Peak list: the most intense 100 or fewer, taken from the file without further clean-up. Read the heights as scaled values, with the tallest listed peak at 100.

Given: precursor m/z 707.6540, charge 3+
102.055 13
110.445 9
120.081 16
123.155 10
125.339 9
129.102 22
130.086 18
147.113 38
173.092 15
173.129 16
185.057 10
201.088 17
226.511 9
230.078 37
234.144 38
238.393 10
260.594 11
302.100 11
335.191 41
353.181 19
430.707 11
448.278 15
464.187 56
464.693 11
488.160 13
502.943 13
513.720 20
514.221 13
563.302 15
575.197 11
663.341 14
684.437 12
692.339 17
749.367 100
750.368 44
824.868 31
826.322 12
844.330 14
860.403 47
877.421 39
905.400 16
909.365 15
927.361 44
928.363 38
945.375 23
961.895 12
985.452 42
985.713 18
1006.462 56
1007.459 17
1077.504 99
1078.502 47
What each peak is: y1 at 147.113; y2 at 234.144; y3 at 335.191; y4 at 448.278; y5 at 563.302; y6 at 692.339; y7 at 749.367; y8 at 877.421; y9 at 1006.462; y10 at 1077.504; b2 at 230.078; b4 at 488.160; b5 at 575.197; b8 at 844.330; b9 at 945.375; y1-H2O at 129.102; y1-NH3 at 130.086; y8-NH3 at 860.403; y8-NH3^2+ at 430.707; b8-H2O at 826.322; b9-H2O at 927.361; TA internal at 173.092; AE internal at 201.088; GED internal at 302.100; imm. E at 102.055; y7 13C at 750.368; b9-H2O 13C at 928.363; y9 13C at 1007.459; y10 13C at 1078.502
Leading candidate: N(+0.98)NEESPTATVAEQGEDITSK (confidence 85%) / NN(+0.98)EESPTATVAEQGEDITSK (confidence 15%)
Localization is not certain.
Chemical formula: C85H137N23O40 | Error: +0.4 ppm | Matched intensity: 70% | Protein's organism: Homo sapiens

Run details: Sample from Homo sapiens. Proteins were digested with trypsin. Fragmentation used: HCD.